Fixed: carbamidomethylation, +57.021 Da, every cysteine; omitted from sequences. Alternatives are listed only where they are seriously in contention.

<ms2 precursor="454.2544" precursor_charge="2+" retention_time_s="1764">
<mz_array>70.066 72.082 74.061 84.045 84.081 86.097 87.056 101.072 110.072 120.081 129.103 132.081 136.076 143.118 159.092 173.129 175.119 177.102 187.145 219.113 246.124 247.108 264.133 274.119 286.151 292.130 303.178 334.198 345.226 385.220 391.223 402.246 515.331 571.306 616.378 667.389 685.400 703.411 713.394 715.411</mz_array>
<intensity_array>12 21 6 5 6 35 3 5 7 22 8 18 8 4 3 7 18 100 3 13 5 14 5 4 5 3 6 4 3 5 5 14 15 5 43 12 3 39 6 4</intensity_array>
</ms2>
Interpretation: FGSTLVQR (99%)
Modifications: none
Elemental formula: C40H66N12O12
Calculated monoisotopic mass: 906.4923 Da
Cleavages seen: 6 of 7
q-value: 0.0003
Precursor neutral mass: 906.494 Da
Residues whose order the peaks leave open: F1-G2
Fragment ions: {"y1": 175.12, "y2": 303.18, "y3": 402.25, "y4": 515.33, "y5": 616.38, "y6": 703.41, "b3": 292.13, "y2-NH3": 286.15, "y3-NH3": 385.22, "y6-H2O": 685.40, "b3-H2O": 274.12, "a2": 177.10, "a3": 264.13, "imm V": 72.08, "imm T": 74.06, "imm Q-NH3": 84.05, "imm L/I": 86.10, "imm Q": 101.07, "imm F": 120.08}

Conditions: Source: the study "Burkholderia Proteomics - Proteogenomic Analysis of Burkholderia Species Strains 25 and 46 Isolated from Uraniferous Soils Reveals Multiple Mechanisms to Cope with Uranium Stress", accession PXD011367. Taxon: Burkholderia sp. H5.7(2011). Sample conditions: strain: SRS-46; genome: SAMN08567954; material: cells; treatment: untreated (no uranium); dose: 0 µM uranium; time: 1 day; medium: 4 M medium with 0.04% yeast extract. Proteolysis was carried out with trypsin. Instrument used: Q Exactive.